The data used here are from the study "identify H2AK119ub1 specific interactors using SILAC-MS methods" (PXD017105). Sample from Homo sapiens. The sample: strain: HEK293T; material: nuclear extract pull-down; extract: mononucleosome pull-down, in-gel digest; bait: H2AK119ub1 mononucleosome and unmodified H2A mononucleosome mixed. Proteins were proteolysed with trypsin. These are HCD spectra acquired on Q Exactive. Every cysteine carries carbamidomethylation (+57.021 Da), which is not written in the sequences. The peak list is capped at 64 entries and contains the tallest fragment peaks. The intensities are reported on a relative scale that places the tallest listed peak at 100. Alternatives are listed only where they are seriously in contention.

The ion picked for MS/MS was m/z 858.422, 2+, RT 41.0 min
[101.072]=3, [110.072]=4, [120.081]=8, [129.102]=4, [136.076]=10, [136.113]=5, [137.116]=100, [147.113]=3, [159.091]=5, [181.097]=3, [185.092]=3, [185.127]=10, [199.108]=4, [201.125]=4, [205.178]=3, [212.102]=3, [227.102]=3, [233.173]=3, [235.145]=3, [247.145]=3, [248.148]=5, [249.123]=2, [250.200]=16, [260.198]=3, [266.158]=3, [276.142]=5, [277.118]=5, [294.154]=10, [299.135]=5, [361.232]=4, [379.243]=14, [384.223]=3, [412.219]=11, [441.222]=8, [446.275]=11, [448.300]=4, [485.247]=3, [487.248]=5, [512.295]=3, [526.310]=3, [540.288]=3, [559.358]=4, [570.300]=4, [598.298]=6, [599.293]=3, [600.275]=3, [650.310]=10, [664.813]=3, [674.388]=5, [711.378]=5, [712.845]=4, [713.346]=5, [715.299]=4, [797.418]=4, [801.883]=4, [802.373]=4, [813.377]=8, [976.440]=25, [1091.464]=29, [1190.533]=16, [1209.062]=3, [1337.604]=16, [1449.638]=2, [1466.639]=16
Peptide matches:
  LK[Label:13C(6)15N(2)]EFVDYYYSTNR[Label:13C(6)15N(4)] (0.99)
Modifications: a heavy SILAC label on K2 and a heavy SILAC label on R13; Chemical formula: C67[13C]12H112N12[15N]6O24; Monoisotopic mass: 1714.8322 Da; Backbone bonds with an ion: 10 of 12; Species: Homo sapiens; Precursor neutral mass: 1714.829 Da; Order taken from the database: S10-N12
Assignments:
[101.072]=3 <unassigned>, [110.072]=4 <unassigned>, [120.081]=8 <imm F>, [129.102]=4 <unassigned>, [136.076]=10 <imm Y>, [136.113]=5 <unassigned>, [137.116]=100 <unassigned>, [147.113]=3 <unassigned>, [159.091]=5 <unassigned>, [181.097]=3 <unassigned>, [185.092]=3 <unassigned>, [185.127]=10 <y1>, [199.108]=4 <unassigned>, [201.125]=4 <unassigned>, [205.178]=3 <unassigned>, [212.102]=3 <unassigned>, [227.102]=3 <unassigned>, [233.173]=3 <b2-NH3>, [235.145]=3 <unassigned>, [247.145]=3 <int(FV)>, [248.148]=5 <int(K[Label:13C(6)15N(2)]E-H2O)>, [249.123]=2 <int(EF-CO)>, [250.200]=16 <b2>, [260.198]=3 <unassigned>, [266.158]=3 <int(K[Label:13C(6)15N(2)]E)>, [276.142]=5 <unassigned>, [277.118]=5 <int(EF)>, [294.154]=10 <unassigned>, [299.135]=5 <unassigned>, [361.232]=4 <b3-H2O>, [379.243]=14 <b3>, [384.223]=3 <unassigned>, [412.219]=11 <unassigned>, [441.222]=8 <unassigned>, [446.275]=11 <unassigned>, [448.300]=4 <unassigned>, [485.247]=3 <unassigned>, [487.248]=5 <y4>, [512.295]=3 <int(K[Label:13C(6)15N(2)]EFV)>, [526.310]=3 <b4>, [540.288]=3 <unassigned>, [559.358]=4 <unassigned>, [570.300]=4 <unassigned>, [598.298]=6 <unassigned>, [599.293]=3 <unassigned>, [600.275]=3 <unassigned>, [650.310]=10 <y5>, [664.813]=3 <unassigned>, [674.388]=5 <unassigned>, [711.378]=5 <unassigned>, [712.845]=4 <unassigned>, [713.346]=5 <unassigned>, [715.299]=4 <unassigned>, [797.418]=4 <unassigned>, [801.883]=4 <y12(2+)>, [802.373]=4 <unassigned>, [813.377]=8 <y6>, [976.440]=25 <y7>, [1091.464]=29 <y8>, [1190.533]=16 <y9>, [1209.062]=3 <unassigned>, [1337.604]=16 <y10>, [1449.638]=2 <unassigned>, [1466.639]=16 <y11>